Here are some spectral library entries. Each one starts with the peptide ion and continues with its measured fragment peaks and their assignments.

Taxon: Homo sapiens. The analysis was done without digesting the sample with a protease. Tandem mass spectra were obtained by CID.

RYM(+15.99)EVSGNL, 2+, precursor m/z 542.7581
151.036	13	?
178.265	13	?
259.103	8	int SGN
303.165	4	y3
372.187	5	y4-H2O
373.171	13	y4-NH3
390.197	38	y4
402.244	4	?
415.255	5	?
424.259	15	?
445.782	4	?
450.774	30	?
459.779	91	?
463.214	4	?
467.205	5	b3
468.783	4	?
469.197	7	?
477.210	50	b8++
478.201	9	?
481.324	12	?
484.789	7	?
486.269	9	?
498.303	4	?
501.749	12	?
502.247	24	?
510.306	22	?
510.812	28	?
511.239	7	?
518.268	4	?
519.755	12	?
520.247	40	?
521.214	36	?
521.550	7	?
523.224	4	?
524.541	4	?
524.744	23	?
524.797	14	?
525.240	43	?
525.306	8	?
526.229	4	?
536.547	21	?
537.214	8	?
596.249	10	b4
603.310	17	?
671.299	4	?
695.317	100	b5
705.290	10	?
705.788	10	?
726.351	4	?
746.465	8	?
747.470	9	?
769.811	13	?
782.350	29	b6
790.452	5	?
829.503	9	?
839.369	9	b7
852.436	10	?
870.482	8	?
883.412	4	?
884.415	18	?
885.408	4	?
953.410	19	b8
954.398	40	?
955.527	15	?
Match confidence: 99%

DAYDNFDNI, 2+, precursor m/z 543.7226
187.071	7	b2
223.107	4	?
233.131	6	?
243.134	4	?
246.144	8	y2
251.102	4	?
261.126	4	?
305.112	5	?
350.134	11	b3
354.114	3	?
361.171	22	y3
394.681	4	?
395.182	8	?
408.194	6	?
424.207	11	?
435.270	4	?
461.239	11	?
465.160	14	b4
468.715	9	?
477.715	4	?
478.179	4	?
478.667	8	?
490.228	4	y4-H2O
503.199	4	?
503.693	7	?
508.240	34	y4
511.239	13	?
511.294	5	?
512.205	31	?
517.691	7	?
520.719	17	?
521.211	43	?
525.256	4	?
525.750	5	?
526.203	30	?
535.209	4	p-NH3++
535.710	5	p-NH3++ iso1
562.176	4	b5-NH3
564.300	4	?
575.282	13	?
579.204	36	b5
591.361	5	?
622.282	10	y5
625.281	11	?
662.313	10	?
678.392	11	?
709.245	14	b6-NH3
719.297	5	y6-H2O
720.285	5	y6-NH3
726.272	26	b6
734.353	5	?
737.309	15	y6
825.378	6	?
825.461	19	?
835.418	6	?
841.299	19	b7
882.360	6	y7-H2O
883.350	6	y7-NH3
900.372	15	y7
937.414	5	?
938.314	19	b8-NH3
954.418	18	?
955.336	45	b8
956.327	100	?
Match confidence: 99%